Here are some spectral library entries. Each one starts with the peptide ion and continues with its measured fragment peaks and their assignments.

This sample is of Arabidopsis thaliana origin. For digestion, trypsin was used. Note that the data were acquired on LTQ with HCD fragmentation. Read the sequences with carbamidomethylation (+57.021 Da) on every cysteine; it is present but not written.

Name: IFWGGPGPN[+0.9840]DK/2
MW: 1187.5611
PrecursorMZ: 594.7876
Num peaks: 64
101.071 75
104.053 28
110.071 62
120.081 235 F immonium
129.102 98 y1-H2O
130.065 33
130.086 42 y1-NH3
133.061 68
136.075 468
147.113 97 y1
159.091 199 W immonium
173.128 156
175.086 28
175.119 207
183.113 37
185.164 47
186.087 37
187.106 44
187.144 50
191.081 30
197.128 40
201.123 76
207.112 33
213.159 27
215.138 42
220.767 29
223.107 30
233.092 44
233.164 270 a2
244.091 28
244.164 33
249.159 312
251.102 999
261.159 80 b2
262.138 43 y2
277.154 243
279.097 281
341.146 29
350.133 59
363.692 151
367.159 35 internal PGPN[+0.9840]
451.229 59
456.199 57 y9-NH3²⁺
465.163 36
474.216 44 y4
570.362 48
573.369 32
574.374 40
611.259 151
628.292 76 y6
629.319 46
685.313 49 y7
687.457 28
717.427 34
724.344 223
726.376 161
742.336 140 y8
813.409 174
839.369 213
910.407 337 b9-NH3
912.477 167
923.579 46
928.412 143 y9
941.584 32
Estimated confidence: highly likely, 95%

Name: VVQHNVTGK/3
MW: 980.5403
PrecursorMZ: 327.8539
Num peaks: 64
102.055 102
110.071 367 H immonium
113.071 96
117.102 73
120.081 556
129.102 580 y1-H2O
130.086 327 y1-NH3
131.081 162
133.043 549
135.038 208
136.075 481
143.118 81
147.112 508 y1
156.076 137
157.096 82
159.076 124
166.086 191
171.149 247 a2
173.128 91
174.992 999
175.118 249
176.988 115
186.124 88 y2-H2O
195.089 96
204.134 232 y2
209.105 67
213.097 60
217.097 87
221.102 81
225.099 70
231.113 110
237.076 93
247.107 68
248.159 59
249.097 99
249.159 114
250.999 169
252.996 58
258.143 68 internal VTG
264.088 409
265.071 409
266.065 127
281.114 264
282.106 112
305.182 162 y3
309.108 549
309.196 60
310.094 471
311.088 129
318.156 68
318.656 91
344.973 251
346.970 64
363.141 62
378.196 107
383.203 225 y7-H2O²⁺
383.696 161 y7-NH3²⁺
395.204 59
441.741 58 y8²⁺
470.260 92
495.254 182
518.293 84 y5
541.271 71
655.350 135 y6
Estimated confidence: almost certain, 99%

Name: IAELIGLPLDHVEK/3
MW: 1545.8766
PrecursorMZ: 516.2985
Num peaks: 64
102.055 163 E immonium
110.071 168 H immonium
120.058 120
120.081 761
129.102 366 y1-H2O
130.066 121 y2-NH3²⁺
130.086 179 y1-NH3
133.043 90
133.086 307
136.076 308
143.118 352
147.113 314 y1
157.134 712 a2
159.091 116
166.086 97
171.113 201
173.128 88
175.119 224
183.149 557
185.128 751 b2
185.165 107
187.108 90
197.128 111
199.180 367
201.087 397
201.122 121
211.144 351
215.139 357
227.176 152
233.165 191
243.134 275
251.102 139
261.157 117
270.181 101
275.101 94
284.196 246 internal LIG
314.171 676 b3
338.209 94
371.190 78
395.230 141
413.239 124 internal ELIG
419.227 733 y7²⁺
427.257 153 b4
461.161 79
463.230 145 internal PLDH
484.275 141
507.823 203
512.281 219 y4
562.299 223 internal PLDHV
597.361 95 b6
627.309 186 y5
691.336 118 internal PLDHVE
710.330 202
732.405 88
740.395 125 y6
774.414 152
819.435 100 y7-H2O
823.412 359
837.446 999 y7
921.481 79
936.497 137
950.530 90 y8
1007.551 327 y9
1120.641 79 y10
Estimated confidence: almost certain, 99%

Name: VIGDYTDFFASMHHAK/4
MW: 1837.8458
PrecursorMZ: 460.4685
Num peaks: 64
107.049 74
110.071 133 H immonium
120.081 999 F immonium
129.102 128 y1-H2O
130.050 34
130.065 38
130.086 82 y1-NH3
136.076 460 Y immonium
147.076 43
147.113 131 y1
159.091 49
166.086 92
169.134 83
170.060 140
171.113 68 internal IG
173.129 40
175.119 53
185.165 220 a2
191.118 70 internal FA-CO
197.128 68
199.108 60
201.124 58 y2-NH3
213.160 100 b2
218.150 82 y2
219.113 40 internal FA
233.164 69
235.107 148 internal DF-CO
242.150 75
244.166 44
261.159 49
263.102 80 internal DF
267.148 100 internal FF-CO
286.139 54 internal IGD
295.144 44 internal FF
303.146 82
310.692 36
316.158 41
327.675 47
336.118 50 internal GDY
355.207 88 y3
355.674 69 y6²⁺
385.209 62 b4
391.193 106 y7²⁺
409.712 41
410.215 324
435.184 35
464.726 123 y8²⁺
492.266 60 y4
521.249 38
522.253 57
538.264 47 y9²⁺
545.284 35
564.237 47
595.772 40 y10²⁺
621.323 66
658.369 40
677.442 55
710.341 129 y6
711.331 41
722.368 117
781.376 117 y7
782.370 47
819.420 38
928.451 44 y8
Estimated confidence: almost certain, 99%